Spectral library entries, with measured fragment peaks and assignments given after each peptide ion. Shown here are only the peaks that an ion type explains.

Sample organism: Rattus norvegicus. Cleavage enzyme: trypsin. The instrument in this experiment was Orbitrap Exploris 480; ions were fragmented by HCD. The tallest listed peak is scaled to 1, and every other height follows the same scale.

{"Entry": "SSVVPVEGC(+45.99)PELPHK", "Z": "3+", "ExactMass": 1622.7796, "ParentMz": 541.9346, "peaks": {"110.071": [0.35, "H immonium"],"129.103": [0.28, "y1-H2O"],"130.087": [0.17, "y1-NH3"],"147.077": [0.23, "a2"],"147.113": [0.29, "y1"],"175.071": [0.25, "b2"],"191.118": [0.71, "y3^2"],"256.129": [1.00, "b3-H2O"],"274.139": [0.54, "b3"],"312.180": [0.29, "y5^2"],"360.705": [0.22, "y6^2"],"381.224": [0.52, "y3"],"494.309": [0.14, "y4"],"626.298": [0.70, "y11^2"],"720.405": [0.44, "y6"],"926.420": [0.34, "y8"],"1055.467": [0.64, "y9"],"1154.533": [0.19, "y10"]}}
P(correct): 99%

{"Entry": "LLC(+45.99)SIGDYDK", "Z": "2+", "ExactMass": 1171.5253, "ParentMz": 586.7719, "peaks": {"129.102": [0.25, "y1-H2O"],"136.076": [0.26, "Y immonium"],"147.113": [0.19, "y1"],"199.180": [0.95, "a2"],"227.175": [0.42, "b2"],"262.141": [0.10, "y2"],"425.203": [0.12, "y3"],"597.254": [0.27, "y5"],"710.325": [0.33, "y6"],"797.364": [0.27, "y7"],"946.360": [1.00, "y8"],"1059.463": [0.12, "y9"]}}
P(correct): 99%